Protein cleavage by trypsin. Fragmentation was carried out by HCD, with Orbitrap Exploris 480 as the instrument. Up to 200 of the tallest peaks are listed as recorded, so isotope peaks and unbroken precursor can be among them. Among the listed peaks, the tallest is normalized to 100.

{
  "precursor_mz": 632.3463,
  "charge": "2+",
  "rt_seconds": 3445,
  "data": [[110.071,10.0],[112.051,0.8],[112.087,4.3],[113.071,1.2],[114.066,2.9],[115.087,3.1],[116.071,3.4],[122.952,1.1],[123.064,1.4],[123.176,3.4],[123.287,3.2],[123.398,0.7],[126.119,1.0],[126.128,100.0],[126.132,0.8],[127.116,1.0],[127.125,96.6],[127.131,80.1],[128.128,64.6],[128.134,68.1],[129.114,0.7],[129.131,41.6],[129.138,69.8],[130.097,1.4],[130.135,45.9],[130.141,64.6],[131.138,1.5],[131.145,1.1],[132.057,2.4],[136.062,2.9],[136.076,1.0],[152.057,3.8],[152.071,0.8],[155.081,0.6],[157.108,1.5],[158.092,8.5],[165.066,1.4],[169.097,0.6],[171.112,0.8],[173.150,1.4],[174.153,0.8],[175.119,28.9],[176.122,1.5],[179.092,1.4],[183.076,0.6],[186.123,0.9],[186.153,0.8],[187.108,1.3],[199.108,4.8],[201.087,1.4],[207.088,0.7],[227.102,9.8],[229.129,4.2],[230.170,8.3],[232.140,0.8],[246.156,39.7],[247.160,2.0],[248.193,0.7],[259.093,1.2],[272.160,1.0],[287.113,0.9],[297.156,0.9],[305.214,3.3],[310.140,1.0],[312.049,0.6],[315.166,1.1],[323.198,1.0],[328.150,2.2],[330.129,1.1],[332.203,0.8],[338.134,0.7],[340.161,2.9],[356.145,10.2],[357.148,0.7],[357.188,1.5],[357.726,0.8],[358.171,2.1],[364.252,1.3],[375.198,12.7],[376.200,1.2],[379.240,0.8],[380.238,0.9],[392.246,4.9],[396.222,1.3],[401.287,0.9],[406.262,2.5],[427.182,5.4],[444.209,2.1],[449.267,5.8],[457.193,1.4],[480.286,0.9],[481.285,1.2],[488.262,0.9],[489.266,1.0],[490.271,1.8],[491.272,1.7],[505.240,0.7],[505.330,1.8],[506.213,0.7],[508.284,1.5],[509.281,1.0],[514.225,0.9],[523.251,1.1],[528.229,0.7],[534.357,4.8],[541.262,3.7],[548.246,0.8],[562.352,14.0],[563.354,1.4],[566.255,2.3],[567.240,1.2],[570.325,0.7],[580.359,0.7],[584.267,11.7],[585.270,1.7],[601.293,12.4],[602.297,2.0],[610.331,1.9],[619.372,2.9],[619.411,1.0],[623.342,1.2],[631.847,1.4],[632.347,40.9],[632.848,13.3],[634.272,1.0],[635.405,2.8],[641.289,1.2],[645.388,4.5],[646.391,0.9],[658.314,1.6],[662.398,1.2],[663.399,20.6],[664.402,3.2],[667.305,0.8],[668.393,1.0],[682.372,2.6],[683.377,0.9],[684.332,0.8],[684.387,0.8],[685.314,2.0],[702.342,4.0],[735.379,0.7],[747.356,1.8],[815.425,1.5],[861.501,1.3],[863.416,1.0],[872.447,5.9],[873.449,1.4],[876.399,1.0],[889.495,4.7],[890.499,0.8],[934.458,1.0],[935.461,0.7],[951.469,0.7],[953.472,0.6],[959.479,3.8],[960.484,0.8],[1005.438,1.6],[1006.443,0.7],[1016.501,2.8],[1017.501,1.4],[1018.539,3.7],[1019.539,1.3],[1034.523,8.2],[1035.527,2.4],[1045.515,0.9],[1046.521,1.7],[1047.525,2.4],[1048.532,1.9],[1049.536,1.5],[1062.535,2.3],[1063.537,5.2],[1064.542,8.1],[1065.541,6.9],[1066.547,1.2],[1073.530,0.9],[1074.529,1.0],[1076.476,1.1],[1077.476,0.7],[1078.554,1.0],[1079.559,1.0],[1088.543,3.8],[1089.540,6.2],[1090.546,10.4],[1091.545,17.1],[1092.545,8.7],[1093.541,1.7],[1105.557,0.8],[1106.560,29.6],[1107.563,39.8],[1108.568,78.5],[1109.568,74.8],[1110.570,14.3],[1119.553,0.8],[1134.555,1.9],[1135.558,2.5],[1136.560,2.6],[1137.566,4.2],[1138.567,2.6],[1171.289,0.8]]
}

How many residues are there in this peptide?
Residue count: 9.

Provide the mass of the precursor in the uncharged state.
1262.678 Da, calculated as (m/z − 1.00728) × 2.

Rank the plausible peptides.
(tmtpro)-SGLTPEEAR, probability 99%

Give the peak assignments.
immonium R-NH3 112.087 | tag reporter 126.119 | tag reporter 126.128 | tag reporter 126.132 | tag reporter 127.125 | tag reporter 127.131 | tag reporter 128.128 | tag reporter 128.134 | immonium R 129.114 | tag reporter 129.131 | tag reporter 129.138 | tag reporter 130.135 | tag reporter 130.141 | tag reporter 131.138 | tag reporter 131.145 | y1-H2O 157.108 | y1-NH3 158.092 | y1 175.119 | y1 isotope 176.122 | y2-NH3 229.129 | y2 246.156 | y2 isotope 247.160 | internal GLT 272.160 | tag ion 305.214 | internal TPE-H2O 310.140 | internal TPE 328.150 | internal EEA 330.129 | internal PEE-H2O 338.134 | internal PEE 356.145 | internal PEE isotope 357.148 | y3-H2O 357.188 | y3-NH3 358.171 | a1 364.252 | y3 375.198 | y3 isotope 376.200 | b1 392.246 | internal PEEA 427.182 | b2 449.267 | internal TPEE 457.193 | a3 534.357 | b3 562.352 | b3 isotope 563.354 | y5-NH3 584.267 | y5-NH3 isotope 585.270 | y5 601.293 | y5 isotope 602.297 | p-H2O++ 623.342 | p++ 632.347 | p++ isotope 632.848 | a4 635.405 | b4-H2O 645.388 | b4-H2O isotope 646.391 | b4 663.399 | b4 isotope 664.402 | y6-H2O 684.332 | y6-NH3 685.314 | y6 702.342 | y7 815.425 | a6 861.501 | y8 872.447 | y8 isotope 873.449 | b6 889.495 | b6 isotope 890.499 | b7 1018.539 | b7 isotope 1019.539

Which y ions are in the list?
y1, y2, y3, y5, y6, y7 and y8.